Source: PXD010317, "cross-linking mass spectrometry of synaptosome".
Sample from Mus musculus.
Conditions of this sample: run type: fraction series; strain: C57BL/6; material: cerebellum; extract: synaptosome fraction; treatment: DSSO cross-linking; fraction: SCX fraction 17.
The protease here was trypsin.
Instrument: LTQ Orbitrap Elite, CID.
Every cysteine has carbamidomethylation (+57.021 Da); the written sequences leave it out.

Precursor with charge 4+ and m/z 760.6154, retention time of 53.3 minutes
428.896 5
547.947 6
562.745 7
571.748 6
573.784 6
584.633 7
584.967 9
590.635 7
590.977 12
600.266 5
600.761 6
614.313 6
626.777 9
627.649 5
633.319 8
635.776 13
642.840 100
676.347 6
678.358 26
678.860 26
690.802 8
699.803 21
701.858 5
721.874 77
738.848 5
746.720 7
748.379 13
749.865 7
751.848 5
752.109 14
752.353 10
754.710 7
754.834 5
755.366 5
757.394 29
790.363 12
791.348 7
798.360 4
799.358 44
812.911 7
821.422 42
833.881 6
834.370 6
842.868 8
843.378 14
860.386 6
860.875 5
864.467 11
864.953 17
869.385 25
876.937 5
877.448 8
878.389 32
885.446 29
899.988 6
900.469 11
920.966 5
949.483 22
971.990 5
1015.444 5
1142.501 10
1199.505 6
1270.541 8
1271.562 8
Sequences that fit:
1. VSHVCSQTN(deam)GAGAQQASAPPAPDRYEALR | 85%
Modifications: deamidation on N9
Chemical formula: C126H199N41O45S
Precursor error: +2.0 ppm
Matched intensity: 75%
Bonds covered: 9 of 28
Ion assignments:
| m/z | ion |
|---|---|
| 642.840 | y11++ |
| 721.874 | y13++ |
| 799.358 | b16++ |
| 821.422 | y15++ |
| 878.389 | b18++ |
| 885.446 | y16++ |
| 757.394 | y14++ |
| 678.860 | y12++ isotope |
| 678.358 | y12++ |
| 869.385 | b18-H2O++ |
| 949.483 | y18++ |
| 699.803 | b14++ |
| 748.379 | y14-H2O++ |
| 635.776 | b13++ |
| 790.363 | b16-H2O++ |
| 1142.501 | b11+ |
| 626.777 | b13-H2O++ |
| 842.868 | b17++ |
| 690.802 | b14-H2O++ |
| 1270.541 | b13+ |
| 633.319 | y18+++ |
| 562.745 | b11-H2O++ |
| 812.911 | y15-NH3++ |
| 590.635 | y16+++ |
| 571.748 | b11++ |
| 833.881 | b17-H2O++ |
| 547.947 | y15+++ |
| 614.313 | y17+++ |
| 1199.505 | b12+ |
| 834.370 | b17-NH3++ |
| 920.966 | y17++ |
| 876.937 | y16-NH3++ |
| 428.896 | y11+++ |
| 600.266 | b12++ |
| 754.834 | b15-H2O++ |
| 798.360 | b7+ |